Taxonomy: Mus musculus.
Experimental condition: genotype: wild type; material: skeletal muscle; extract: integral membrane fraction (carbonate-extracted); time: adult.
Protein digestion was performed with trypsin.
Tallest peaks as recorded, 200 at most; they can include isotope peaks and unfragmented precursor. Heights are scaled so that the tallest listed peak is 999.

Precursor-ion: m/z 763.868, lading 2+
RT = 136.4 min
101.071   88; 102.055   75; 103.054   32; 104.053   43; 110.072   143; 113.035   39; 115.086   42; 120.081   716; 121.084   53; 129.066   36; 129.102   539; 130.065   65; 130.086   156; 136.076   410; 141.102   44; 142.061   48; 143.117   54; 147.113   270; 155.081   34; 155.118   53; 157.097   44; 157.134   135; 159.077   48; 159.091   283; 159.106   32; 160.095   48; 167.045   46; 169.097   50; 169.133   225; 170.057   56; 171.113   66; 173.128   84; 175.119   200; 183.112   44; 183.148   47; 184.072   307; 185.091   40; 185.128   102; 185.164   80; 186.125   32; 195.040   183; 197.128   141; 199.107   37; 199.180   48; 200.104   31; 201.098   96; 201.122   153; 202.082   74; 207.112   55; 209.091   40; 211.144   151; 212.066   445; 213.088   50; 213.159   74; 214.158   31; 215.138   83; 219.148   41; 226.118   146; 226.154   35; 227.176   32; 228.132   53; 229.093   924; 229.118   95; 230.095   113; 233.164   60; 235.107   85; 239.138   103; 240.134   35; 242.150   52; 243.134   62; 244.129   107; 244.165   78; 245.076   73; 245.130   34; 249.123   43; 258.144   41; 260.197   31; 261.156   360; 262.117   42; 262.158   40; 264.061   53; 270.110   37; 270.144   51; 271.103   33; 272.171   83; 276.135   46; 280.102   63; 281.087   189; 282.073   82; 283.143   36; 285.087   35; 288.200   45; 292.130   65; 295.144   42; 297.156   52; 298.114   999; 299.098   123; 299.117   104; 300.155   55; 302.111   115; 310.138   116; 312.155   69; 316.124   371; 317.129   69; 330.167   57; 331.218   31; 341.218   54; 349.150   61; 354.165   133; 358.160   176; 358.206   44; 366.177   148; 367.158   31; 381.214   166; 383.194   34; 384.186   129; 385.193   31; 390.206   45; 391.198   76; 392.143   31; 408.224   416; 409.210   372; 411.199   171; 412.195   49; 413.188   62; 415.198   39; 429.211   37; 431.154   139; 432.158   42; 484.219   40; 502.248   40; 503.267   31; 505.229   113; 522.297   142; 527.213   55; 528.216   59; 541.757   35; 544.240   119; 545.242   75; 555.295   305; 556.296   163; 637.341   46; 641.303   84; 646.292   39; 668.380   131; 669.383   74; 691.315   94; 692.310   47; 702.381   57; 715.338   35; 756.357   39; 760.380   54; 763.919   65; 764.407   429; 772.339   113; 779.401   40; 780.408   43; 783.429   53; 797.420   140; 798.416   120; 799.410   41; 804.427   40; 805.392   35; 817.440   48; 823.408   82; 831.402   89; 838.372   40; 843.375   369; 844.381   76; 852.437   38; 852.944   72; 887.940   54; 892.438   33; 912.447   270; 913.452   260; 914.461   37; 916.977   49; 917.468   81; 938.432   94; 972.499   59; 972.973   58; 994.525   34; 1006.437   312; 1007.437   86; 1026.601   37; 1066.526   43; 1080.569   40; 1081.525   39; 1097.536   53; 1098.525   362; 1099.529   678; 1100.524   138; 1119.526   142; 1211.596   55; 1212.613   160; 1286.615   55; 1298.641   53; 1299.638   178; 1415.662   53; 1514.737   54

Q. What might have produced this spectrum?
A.
1. NNSIWDELFFNK | almost certain

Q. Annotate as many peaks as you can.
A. 147.113 is y1 +K; 261.156 is y2 +N; 408.224 is y3 +F; 555.295 is y4 +F; 668.380 is y5 +L; 797.420 is y6 +E; 912.447 is y7 +D; 1098.525 is y8 +W; 1298.641 is y10 +SI; 229.093 is b2 +NN; 316.124 is b3 +S; 429.211 is b4 +I; 129.102 is y1-H2O; 130.086 is y1-NH3; 244.129 is y2-NH3; 391.198 is y3-NH3; 779.401 is y6-H2O; 390.206 is y6-H2O++; 212.066 is b2-NH3; 298.114 is b3-H2O; 299.098 is b3-NH3; 411.199 is b4-H2O; 201.098 is a2; 173.128 is int(SI-CO); 183.112 is int(SI-H2O); 184.072 is int(NS-H2O); 201.122 is int(SI); 202.082 is int(NS); 215.138 is int(EL-CO); 243.134 is int(EL); 245.076 is int(DE); 262.117 is int(FN); 295.144 is int(FF); 302.111 is int(WD); 358.160 is int(DEL); 415.198 is int(IWD); 431.154 is int(WDE); 505.229 is int(DELF); 544.240 is int(IWDE); 102.055 is immonium E; 120.081 is immonium F; 159.091 is immonium W; 121.084 is immonium F isotope; 160.095 is immonium W isotope; 230.095 is b2 isotope; 245.130 is y2-NH3 isotope; 262.158 is y2 isotope; 299.117 is b3-H2O isotope; 317.129 is b3 isotope; 432.158 is int(WDE) isotope; 545.242 is int(IWDE) isotope; 556.296 is y4 isotope; 669.383 is y5 isotope; 798.416 is y6 isotope; 913.452 is y7 isotope; 914.461 is y7 2nd isotope

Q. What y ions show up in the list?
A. y1, y2, y3, y4, y5, y6, y7, y8 and y10.

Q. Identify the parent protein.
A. Long-chain-fatty-acid--CoA ligase 6 (Acsl6, Q91WC3), residues 408 to 419.